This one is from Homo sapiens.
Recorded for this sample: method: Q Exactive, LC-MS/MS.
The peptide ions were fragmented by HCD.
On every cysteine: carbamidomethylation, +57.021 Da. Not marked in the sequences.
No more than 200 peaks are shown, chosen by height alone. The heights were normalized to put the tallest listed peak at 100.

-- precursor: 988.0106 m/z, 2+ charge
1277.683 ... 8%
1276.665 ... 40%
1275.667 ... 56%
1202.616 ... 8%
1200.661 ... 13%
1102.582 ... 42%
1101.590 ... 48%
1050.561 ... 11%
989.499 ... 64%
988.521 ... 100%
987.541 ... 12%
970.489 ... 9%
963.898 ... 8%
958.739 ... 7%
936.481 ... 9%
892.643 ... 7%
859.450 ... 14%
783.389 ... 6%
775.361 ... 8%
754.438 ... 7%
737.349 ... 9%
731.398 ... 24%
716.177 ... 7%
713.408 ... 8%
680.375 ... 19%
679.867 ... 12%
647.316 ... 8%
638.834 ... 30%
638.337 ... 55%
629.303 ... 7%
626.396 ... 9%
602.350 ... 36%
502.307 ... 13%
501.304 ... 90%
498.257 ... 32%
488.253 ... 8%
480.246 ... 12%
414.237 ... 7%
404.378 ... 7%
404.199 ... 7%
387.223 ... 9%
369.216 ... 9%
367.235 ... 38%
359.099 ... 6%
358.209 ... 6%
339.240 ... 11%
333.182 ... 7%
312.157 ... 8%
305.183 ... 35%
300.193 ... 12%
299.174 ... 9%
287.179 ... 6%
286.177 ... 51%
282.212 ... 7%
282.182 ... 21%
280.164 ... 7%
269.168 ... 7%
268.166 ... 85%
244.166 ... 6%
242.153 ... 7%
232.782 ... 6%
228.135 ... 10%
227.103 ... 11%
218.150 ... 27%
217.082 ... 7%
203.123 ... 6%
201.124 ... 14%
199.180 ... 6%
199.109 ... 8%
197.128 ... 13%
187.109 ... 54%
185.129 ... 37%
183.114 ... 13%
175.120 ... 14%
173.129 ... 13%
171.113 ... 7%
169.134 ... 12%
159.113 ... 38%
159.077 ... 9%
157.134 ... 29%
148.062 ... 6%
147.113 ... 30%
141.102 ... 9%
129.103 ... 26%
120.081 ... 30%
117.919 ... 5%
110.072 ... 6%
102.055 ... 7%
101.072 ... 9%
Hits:
  SVLSEMQVIEQETPVSAK: 99%
Modified residues: none | Molecular formula: C84H143N21O31S | Monoisotopic mass: 1973.9980 Da | Mass error: +4.4 ppm | From protein: ADP-ribosylation factor GTPase-activating protein 2 (ARFGAP2, Q8N6H7) | Precursor neutral mass: 1974.007 Da | Order not shown by the fragments: S1-V2, E5-M6, I9-E10, P14-V15
Peak annotations: 101.072 = Imm-Q, 102.055 = Imm-E, 129.103 = y1-H2O, 147.113 = y1, 159.113 = a2, 187.109 = b2, 201.124 = y2-NH3, 218.150 = y2, 282.182 = b3-H2O, 300.193 = b3, 305.183 = y3, 369.216 = b4-H2O, 387.223 = b4, 498.257 = b5-H2O, 501.304 = y5, 502.307 = y5 isotope, 602.350 = y6, 629.303 = b6-H2O, 647.316 = b6, 731.398 = y7, 775.361 = b7, 859.450 = y8, 970.489 = b9-NH3, 1101.590 = y10, 1200.661 = y11